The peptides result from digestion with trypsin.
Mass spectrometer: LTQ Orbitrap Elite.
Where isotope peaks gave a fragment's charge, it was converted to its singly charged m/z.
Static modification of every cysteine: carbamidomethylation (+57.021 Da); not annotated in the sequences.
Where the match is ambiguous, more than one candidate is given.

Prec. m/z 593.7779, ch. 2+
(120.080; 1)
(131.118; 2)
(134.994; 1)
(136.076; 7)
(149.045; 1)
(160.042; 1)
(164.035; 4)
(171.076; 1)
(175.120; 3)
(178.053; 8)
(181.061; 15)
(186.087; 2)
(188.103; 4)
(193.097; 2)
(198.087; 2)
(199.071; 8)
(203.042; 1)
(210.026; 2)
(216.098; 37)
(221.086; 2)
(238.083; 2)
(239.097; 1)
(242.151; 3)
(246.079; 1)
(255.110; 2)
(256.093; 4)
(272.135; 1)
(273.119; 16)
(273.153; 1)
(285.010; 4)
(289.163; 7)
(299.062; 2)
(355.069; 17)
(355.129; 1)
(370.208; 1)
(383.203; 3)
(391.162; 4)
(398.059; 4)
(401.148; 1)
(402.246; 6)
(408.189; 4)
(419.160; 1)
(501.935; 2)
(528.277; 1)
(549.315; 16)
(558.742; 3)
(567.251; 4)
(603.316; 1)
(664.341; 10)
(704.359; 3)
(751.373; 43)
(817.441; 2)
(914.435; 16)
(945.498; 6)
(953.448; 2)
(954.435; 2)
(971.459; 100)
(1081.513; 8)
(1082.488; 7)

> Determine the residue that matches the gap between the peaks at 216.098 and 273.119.
A gap of 57.021 fits glycine (G), residue mass 57.021.

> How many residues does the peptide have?
It contains 10 residues.

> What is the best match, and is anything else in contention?
SQGYSDFINR
Confidence: 99%

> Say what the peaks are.
y1 +R at 175.120, y2 +N at 289.163, y3 +I at 402.246, y4 +F at 549.315, y5 +D at 664.341, y6 +S at 751.373, y7 +Y at 914.435, y8 +G at 971.459, b2 +SQ at 216.098, b3 +G at 273.119, y2-NH3 at 272.135, y8-H2O at 953.448, y8-NH3 at 954.435, y9-H2O at 1081.513, y9-NH3 at 1082.488, b2-H2O at 198.087, b2-NH3 at 199.071, b3-H2O at 255.110, b3-NH3 at 256.093, b4-NH3 at 419.160, a2 at 188.103, internal-QG at 186.087, imm F at 120.080, imm Y at 136.076